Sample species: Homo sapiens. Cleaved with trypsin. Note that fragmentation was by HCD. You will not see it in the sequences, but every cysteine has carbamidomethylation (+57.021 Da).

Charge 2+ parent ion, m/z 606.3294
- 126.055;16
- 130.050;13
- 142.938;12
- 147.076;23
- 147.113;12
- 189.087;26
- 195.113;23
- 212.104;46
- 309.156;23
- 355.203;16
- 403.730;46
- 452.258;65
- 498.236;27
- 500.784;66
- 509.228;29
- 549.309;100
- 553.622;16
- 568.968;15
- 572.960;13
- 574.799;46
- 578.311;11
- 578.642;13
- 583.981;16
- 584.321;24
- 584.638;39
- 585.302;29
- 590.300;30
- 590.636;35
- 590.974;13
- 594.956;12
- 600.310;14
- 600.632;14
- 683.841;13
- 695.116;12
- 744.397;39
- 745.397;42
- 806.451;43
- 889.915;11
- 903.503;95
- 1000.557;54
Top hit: GGPPPPPPPATGR(+14.02)
Probability correct: 99%
PTMs: methylation on R13
Chemical formula: C55H86N16O15
Precursor mass error: -1.3 ppm
Share of listed intensity explained: 50%
Protein match: Actin nucleation-promoting factor WAS (WAS, P42768)
Residues whose order the peaks leave open: P8-R13
Assignments: int(PP) (195.113), b3 (212.104), b4 (309.156), y7^2 (355.203), y8^2 (403.730), y9^2 (452.258), y10^2 (500.784), y11^2 (549.309), b7 (600.310), y8 (806.451), y9 (903.503), y10 (1000.557)